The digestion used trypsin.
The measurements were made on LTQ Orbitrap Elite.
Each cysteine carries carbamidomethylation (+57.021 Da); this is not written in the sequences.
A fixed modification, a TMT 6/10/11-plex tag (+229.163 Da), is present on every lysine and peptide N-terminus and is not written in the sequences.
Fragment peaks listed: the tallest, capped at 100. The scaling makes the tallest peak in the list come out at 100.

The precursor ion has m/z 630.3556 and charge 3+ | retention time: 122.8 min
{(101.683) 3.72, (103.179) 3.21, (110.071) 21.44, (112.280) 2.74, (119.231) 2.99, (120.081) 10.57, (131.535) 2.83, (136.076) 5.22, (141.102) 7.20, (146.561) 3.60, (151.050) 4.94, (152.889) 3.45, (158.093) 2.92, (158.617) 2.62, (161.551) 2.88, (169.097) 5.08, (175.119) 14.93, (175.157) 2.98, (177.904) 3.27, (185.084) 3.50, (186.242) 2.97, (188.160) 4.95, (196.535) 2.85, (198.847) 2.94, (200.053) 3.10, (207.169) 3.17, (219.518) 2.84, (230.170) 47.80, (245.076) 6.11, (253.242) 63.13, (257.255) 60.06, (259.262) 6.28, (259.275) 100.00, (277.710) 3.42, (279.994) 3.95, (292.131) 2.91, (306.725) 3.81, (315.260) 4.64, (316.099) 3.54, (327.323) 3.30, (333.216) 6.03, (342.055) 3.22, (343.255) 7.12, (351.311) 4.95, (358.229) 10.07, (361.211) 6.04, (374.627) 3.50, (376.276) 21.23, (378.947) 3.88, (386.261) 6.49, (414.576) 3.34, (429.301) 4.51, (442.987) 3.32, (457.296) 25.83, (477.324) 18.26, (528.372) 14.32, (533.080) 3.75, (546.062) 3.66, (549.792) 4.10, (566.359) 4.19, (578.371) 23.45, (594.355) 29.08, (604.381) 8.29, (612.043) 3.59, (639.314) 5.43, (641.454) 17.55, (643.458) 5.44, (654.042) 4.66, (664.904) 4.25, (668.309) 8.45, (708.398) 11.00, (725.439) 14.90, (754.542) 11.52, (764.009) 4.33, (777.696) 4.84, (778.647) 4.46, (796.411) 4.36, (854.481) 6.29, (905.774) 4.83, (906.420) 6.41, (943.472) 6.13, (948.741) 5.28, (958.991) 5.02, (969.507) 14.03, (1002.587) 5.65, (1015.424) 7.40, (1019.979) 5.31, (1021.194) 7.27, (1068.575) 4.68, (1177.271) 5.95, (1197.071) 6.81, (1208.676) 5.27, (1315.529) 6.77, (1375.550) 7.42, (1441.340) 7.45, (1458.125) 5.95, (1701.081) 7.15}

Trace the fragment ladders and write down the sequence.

For precursor m/z 630.3556 and charge 3+: neutral mass 1888.045 Da.

y series, C-terminal residue first, counted from water plus a proton (19.018):
y1 376.276: +357.258 = K(+229.16)
y2 477.324: +101.048 = T
y3 578.371: +101.047 = T
y4 725.439: +147.068 = F
y5 854.481: +129.042 = E
y6 969.507: +115.026 = D
y7 1068.575: +99.068 = V
Step from the final y ion to the whole peptide (MH+): 820.48 = an open gap

We read the b series from the N-terminus, starting from a proton (1.007):
b1 358.229: +357.222 = Q with the terminal +229.16
b2 457.296: +99.067 = V
b3 594.355: +137.059 = H
b4 708.398: +114.043 = N

b 708.398 plus y 1068.575 differs from the neutral mass plus two protons by 113.09 = L/I

The matching peptide is QVHNLVDEFTTK; 1888.046 Da is its calculated mass. Telling L from I takes more than these masses.

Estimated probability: 99%
Assigned peaks: {"110.071": "Imm-H", "120.081": "Imm-F", "230.170": "tag ion", "358.229": "b1", "376.276": "y1", "429.301": "a2", "457.296": "b2", "477.324": "y2", "566.359": "a3", "578.371": "y3", "594.355": "b3", "708.398": "b4", "725.439": "y4", "854.481": "y5", "969.507": "y6", "1068.575": "y7"}